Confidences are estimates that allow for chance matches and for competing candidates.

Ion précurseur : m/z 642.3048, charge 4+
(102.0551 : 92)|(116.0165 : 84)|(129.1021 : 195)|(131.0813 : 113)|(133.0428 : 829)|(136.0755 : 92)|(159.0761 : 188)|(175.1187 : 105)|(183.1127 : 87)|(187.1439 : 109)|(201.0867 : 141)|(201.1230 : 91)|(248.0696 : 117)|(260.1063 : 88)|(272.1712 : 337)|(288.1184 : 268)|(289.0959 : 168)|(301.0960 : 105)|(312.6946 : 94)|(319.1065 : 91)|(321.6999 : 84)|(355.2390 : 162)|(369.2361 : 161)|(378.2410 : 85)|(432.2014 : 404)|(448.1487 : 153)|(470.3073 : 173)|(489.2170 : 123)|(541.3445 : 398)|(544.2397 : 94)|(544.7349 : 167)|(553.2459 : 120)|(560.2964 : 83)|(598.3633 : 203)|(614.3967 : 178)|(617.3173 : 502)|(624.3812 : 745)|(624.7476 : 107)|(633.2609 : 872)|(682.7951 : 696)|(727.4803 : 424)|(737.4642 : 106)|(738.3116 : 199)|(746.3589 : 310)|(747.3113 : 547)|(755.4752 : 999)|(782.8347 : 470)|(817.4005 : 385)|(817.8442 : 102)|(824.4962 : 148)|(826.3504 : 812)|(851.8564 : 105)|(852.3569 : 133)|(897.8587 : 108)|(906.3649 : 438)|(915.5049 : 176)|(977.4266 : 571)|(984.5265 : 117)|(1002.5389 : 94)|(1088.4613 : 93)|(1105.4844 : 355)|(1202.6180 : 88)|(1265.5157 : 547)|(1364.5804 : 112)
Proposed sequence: SRLLATLC(cam)SAEVC(cam)QC(cam)AEGKC(cam)PR [0.99]
Modified residues: carbamidomethylation on C8, carbamidomethylation on C13, carbamidomethylation on C15 and carbamidomethylation on C20 | Molecular formula: C102H176N34O35S4 | Calculated mass: 2565.1920 Da | Error: -0.7 ppm | Explained intensity: 90% | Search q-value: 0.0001
Identified fragments: 755.48 b7; 633.26 y10^2+; 133.04 imm(C(cam)); 826.35 y14^2+; 624.38 b6-H2O; 682.80 y11^2+; 977.43 y8; 1265.52 y10; 747.31 y12^2+; 617.32 y5; 782.83 y13^2+; 906.36 y15^2+; 727.48 a7; 432.20 y3; 541.34 b5; 817.40 y7; 1105.48 y9; 272.17 y2; 746.36 y6; 288.12 internal SAE; 738.31 y12-H2O^2+; 159.08 internal SA; 915.50 b8; 470.31 b4; 289.10 internal C(cam)Q; 544.73 y9-NH3^2+; 369.24 b7-H2O^2+; 448.15 internal C(cam)SAE; 201.09 internal AE; 489.22 y8^2+; 553.25 y9^2+; 248.07 internal C(cam)S; 984.53 b9-H2O; 131.08 internal SA-CO; 1364.58 y11; 897.86 y15-NH3^2+; 624.75 y10-NH3^2+; 737.46 b7-H2O; 175.12 y1; 301.10 internal C(cam)SA-H2O; 817.84 y14-NH3^2+; 544.24 y9-H2O^2+; 1002.54 b9; 312.69 b6-H2O^2+; 1088.46 y9-NH3; 102.06 imm(E); 319.11 internal C(cam)SA; 260.11 internal VC(cam); 1202.62 b11; 378.24 b7^2+; 321.70 b6^2+; 560.30 y4

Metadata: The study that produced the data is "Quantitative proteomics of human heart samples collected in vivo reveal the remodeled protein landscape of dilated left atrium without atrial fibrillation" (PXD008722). The sample originates from Homo sapiens. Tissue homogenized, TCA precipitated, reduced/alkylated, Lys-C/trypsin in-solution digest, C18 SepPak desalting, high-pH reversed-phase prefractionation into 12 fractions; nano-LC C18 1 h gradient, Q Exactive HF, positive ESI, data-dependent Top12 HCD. Sample details: material: right atrium biopsy; clinical group: mitral valve regurgitation; fraction: 2. The digesting enzyme was trypsin. Fragmentation technique: HCD.